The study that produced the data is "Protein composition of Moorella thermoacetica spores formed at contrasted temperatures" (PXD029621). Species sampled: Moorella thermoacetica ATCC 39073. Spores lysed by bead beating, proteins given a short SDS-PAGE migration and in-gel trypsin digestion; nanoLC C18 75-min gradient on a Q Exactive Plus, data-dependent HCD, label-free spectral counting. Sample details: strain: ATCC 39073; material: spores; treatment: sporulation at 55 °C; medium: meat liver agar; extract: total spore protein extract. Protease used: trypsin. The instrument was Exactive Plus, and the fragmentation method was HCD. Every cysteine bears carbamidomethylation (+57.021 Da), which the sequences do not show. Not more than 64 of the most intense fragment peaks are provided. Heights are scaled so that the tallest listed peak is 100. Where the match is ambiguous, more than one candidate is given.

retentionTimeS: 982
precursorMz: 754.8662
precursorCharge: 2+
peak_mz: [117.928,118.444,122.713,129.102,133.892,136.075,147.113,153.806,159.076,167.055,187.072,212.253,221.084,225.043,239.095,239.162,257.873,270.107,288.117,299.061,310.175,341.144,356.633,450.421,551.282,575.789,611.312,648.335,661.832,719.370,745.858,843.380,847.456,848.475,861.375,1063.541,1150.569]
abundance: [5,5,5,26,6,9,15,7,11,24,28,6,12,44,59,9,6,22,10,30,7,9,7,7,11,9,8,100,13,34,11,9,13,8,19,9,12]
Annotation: 129.102: y1-H2O | 136.075: Imm-Y | 147.113: y1 | 159.076: a2 | 187.072: b2 | 270.107: b3-H2O | 288.117: b3 | 310.175: y2 | 341.144: b4-H2O | 551.282: y5 | 575.789: y11^2 | 611.312: y12^2 | 648.335: y6 | 661.832: y13^2 | 719.370: y7 | 745.858: prec-H2O^2 | 843.380: b9-H2O | 1063.541: y10 | 1150.569: y11
Likeliest peptide: GETASSEKAPPSGYK, 99%
Mods: none
Mass error: +1.6 ppm
Explained intensity: 56%
Backbone bonds with an ion: 9 of 14
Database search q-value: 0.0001
Precursor neutral mass: 1507.718 Da